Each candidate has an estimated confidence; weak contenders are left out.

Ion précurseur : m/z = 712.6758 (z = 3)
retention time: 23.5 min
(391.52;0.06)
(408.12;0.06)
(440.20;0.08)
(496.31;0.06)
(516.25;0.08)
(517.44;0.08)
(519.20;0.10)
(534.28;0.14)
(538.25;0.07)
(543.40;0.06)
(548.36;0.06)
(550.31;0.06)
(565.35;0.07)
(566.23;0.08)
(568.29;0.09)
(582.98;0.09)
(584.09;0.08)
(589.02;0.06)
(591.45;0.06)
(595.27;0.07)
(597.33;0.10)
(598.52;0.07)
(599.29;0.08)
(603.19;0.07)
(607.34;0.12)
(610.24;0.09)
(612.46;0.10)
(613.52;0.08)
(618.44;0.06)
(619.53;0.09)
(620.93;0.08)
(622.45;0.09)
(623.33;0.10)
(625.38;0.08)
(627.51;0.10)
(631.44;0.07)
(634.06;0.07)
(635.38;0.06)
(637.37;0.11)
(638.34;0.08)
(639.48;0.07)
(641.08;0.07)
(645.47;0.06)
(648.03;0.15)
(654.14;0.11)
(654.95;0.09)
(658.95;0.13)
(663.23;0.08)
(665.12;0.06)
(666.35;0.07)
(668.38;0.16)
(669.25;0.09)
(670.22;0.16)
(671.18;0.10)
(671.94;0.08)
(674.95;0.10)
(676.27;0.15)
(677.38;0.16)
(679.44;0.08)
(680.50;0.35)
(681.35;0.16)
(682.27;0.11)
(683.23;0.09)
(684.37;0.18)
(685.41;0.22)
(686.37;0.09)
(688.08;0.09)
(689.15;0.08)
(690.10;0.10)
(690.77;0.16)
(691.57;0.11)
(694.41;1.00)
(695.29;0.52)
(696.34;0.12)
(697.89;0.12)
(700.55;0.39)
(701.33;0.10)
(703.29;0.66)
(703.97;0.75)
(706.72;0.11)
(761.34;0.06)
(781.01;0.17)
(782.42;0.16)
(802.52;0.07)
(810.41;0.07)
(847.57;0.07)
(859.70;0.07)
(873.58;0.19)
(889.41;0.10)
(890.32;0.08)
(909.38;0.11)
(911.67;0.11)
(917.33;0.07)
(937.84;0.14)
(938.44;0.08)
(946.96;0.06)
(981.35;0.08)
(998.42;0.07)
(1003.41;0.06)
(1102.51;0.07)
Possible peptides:
* TEC[+57.0215]GKSFIQSSELTQHQR | 99%
PTMs: carbamidomethylation on C3
Molecular formula: C88H142N28O32S
Monoisotopic mass: 2135.0066 Da
Precursor error: -0.5 ppm
Matched intensity: 9%
Bonds covered: 10 of 17
Specificity: one end was not made by the enzyme
Assignments:
440.20 → y3
568.29 → y4
782.42 → y6
998.42 → y8
543.40 → y9++
607.34 → y10++
781.01 → y13++
873.58 → y15++
663.23 → b6
810.41 → b7
550.31 → y4-H2O

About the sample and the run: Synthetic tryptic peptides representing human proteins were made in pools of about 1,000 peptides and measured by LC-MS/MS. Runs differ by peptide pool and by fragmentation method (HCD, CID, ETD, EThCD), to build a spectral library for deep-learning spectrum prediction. Recorded for this sample: run type: standard; material: synthetic tryptic peptide pool. MS2 spectra: CID, acquired on Orbitrap Fusion ETD. Expect fragment mass errors of up to 0.5 m/z. Origin: chemical peptide synthesis.